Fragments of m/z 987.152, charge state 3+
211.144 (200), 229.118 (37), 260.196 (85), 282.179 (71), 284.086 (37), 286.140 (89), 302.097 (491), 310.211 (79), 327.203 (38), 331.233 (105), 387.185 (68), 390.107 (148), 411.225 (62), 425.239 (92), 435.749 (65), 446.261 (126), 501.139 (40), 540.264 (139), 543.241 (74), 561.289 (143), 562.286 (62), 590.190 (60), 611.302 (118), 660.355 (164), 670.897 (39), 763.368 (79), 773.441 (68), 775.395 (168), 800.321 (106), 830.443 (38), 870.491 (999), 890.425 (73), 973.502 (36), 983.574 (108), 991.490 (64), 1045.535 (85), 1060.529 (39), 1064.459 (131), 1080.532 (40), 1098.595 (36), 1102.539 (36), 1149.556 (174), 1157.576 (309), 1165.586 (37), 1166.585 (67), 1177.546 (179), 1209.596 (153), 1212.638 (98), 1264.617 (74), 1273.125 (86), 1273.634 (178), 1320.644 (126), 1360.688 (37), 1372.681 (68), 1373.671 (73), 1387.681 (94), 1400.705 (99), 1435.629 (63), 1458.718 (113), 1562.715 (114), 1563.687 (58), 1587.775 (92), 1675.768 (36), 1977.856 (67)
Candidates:
1. GEDLGASYDRIPLAEC[+57.0215]NDIPLVDDALK (very high, 99%)
Elemental formula: C127H203N33O46S
Backbone bonds with an ion: 19 of 26
From protein: Elongation factor G, mitochondrial (PHATRDRAFT_11189, B7FVU7)
Taxon: Phaeodactylum tricornutum
Measured neutral mass: 2958.434 Da
Residues the ladder does not order: G1-D3, G5-A6, Y8-R10, P12-L13, L26-K27
Marked peaks: 260.196 is y2, 331.233 is y3, 446.261 is y4, 561.289 is y5, 660.355 is y6, 773.441 is y7, 870.491 is y8, 435.749 is y8++, 983.574 is y9, 1098.595 is y10, 1212.638 is y11, 1372.681 is y12, 1165.586 is y20++, 1273.125 is y23++, 302.097 is b3, 543.241 is b6, 1064.459 is b10, 1177.546 is b11, 1387.681 is b13, 1458.718 is b14, 1587.775 is b15, 1264.617 is y23-NH3++, 284.086 is b3-H2O, 1149.556 is a11, 211.144 is int IP, 229.118 is int DL, 282.179 is int PLA, 286.140 is int DLG, 310.211 is int PLV, 390.107 is int C[+57.0215]ND, 411.225 is int PLAE, 425.239 is int PLVD, 540.264 is int PLVDD, 611.302 is int PLVDDA, 1273.634 is y23++ 13C

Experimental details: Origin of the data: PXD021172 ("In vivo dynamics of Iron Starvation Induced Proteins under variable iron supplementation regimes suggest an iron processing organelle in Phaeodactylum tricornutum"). Source species: Phaeodactylum tricornutum. Experimental condition: material: cells. Digestion was done with trypsin. The mass spectrometer was Q Exactive Plus.